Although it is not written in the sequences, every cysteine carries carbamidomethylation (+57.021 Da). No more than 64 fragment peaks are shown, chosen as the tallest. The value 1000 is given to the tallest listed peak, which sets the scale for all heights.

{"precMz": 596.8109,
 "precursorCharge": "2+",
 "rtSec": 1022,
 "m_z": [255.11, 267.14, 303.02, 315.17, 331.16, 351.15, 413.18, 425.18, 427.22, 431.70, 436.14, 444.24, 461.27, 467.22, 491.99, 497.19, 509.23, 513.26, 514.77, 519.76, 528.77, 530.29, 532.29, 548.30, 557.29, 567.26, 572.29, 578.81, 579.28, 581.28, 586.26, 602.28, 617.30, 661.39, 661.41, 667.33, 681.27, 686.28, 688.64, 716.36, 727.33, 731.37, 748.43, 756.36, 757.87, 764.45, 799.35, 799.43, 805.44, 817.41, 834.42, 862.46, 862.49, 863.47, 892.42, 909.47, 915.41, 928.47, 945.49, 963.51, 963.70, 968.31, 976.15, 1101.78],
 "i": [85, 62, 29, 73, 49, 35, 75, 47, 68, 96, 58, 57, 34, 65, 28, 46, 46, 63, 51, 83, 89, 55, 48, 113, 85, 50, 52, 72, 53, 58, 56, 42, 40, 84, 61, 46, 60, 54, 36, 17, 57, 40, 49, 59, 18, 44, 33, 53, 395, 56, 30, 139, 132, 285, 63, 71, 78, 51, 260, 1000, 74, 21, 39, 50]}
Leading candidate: TQTGGSLSNSLK (almost certain)
Modified residues: none
Chemical formula: C48H85N15O20
Calculated monoisotopic mass: 1191.6095 Da
Bonds covered: 6 of 11
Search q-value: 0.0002
Explained peaks:
315.17,internal-LSN
331.16,b3
444.24,y4-NH3
461.27,y4
530.29,y5-H2O
548.30,y5
661.39,y6
805.44,y8
862.46,y9
915.41,b10-H2O
945.49,y10-H2O
963.51,y10

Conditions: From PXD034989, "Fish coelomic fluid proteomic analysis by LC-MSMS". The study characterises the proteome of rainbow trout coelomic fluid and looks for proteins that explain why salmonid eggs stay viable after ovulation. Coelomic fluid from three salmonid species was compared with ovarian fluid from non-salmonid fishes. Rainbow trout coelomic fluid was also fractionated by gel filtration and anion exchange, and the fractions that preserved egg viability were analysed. Protein digestion was performed with trypsin. Instrument = timsTOF Pro.